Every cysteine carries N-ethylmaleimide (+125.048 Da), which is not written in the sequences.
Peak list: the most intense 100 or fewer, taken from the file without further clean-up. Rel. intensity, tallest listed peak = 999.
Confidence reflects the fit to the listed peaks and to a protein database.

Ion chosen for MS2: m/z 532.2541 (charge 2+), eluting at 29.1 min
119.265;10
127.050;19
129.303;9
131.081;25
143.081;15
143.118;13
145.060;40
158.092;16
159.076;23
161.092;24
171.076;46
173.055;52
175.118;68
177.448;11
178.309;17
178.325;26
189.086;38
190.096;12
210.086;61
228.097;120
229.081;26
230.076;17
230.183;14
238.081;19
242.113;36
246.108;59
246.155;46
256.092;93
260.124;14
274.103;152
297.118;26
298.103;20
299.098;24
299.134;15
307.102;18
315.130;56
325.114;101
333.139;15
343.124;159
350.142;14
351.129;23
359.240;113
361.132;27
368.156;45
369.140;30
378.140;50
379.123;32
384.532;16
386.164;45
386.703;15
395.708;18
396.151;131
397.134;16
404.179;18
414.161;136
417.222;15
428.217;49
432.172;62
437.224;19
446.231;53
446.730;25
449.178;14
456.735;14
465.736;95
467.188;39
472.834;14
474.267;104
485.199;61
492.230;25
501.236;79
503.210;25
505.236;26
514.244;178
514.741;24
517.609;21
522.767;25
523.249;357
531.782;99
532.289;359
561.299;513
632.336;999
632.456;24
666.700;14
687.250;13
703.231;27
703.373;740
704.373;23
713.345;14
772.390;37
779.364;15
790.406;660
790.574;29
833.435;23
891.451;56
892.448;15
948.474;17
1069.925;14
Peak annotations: 175.118 [y1], 246.155 [y2], 359.240 [y3], 474.267 [y4], 561.299 [y5], 632.336 [y6], 703.373 [y7], 790.406 [y8], 395.708 [y8^2], 891.451 [y9], 446.231 [y9^2], 948.474 [y10], 173.055 [b2], 274.103 [b3], 361.132 [b4], 432.172 [b5], 503.210 [b6], 158.092 [y1-NH3], 772.390 [y8-H2O], 386.703 [y8-H2O^2], 437.224 [y9-H2O^2], 465.736 [y10-H2O^2], 256.092 [b3-H2O], 343.124 [b4-H2O], 414.161 [b5-H2O], 485.199 [b6-H2O], 687.250 [b8-H2O], 145.060 [a2], 246.108 [a3], 333.139 [a4], 404.179 [a5], 523.249 [prec-H2O^2], 131.081 [internal GT-CO], 143.081 [internal AA], 159.076 [internal GT], 161.092 [internal TS-CO], 171.076 [internal TS-H2O], 189.086 [internal TS], 242.113 [internal TSA-H2O], 260.124 [internal TSA], 446.730 [y9^2 M+1], 704.373 [y7 M+1], 892.448 [y9 M+1]
Candidate: DGTSAASDLAR, 0.99
PTMs: none
Formula: C41H70N14O19
Error: -0.5 ppm
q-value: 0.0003
Order not shown by the fragments: none

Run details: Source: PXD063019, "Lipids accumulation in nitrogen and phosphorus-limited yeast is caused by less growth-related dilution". The study's record names Yarrowia lipolytica and Rhodotorula toruloides. Enzyme used for proteolysis: trypsin. The method of fragmentation was HCD.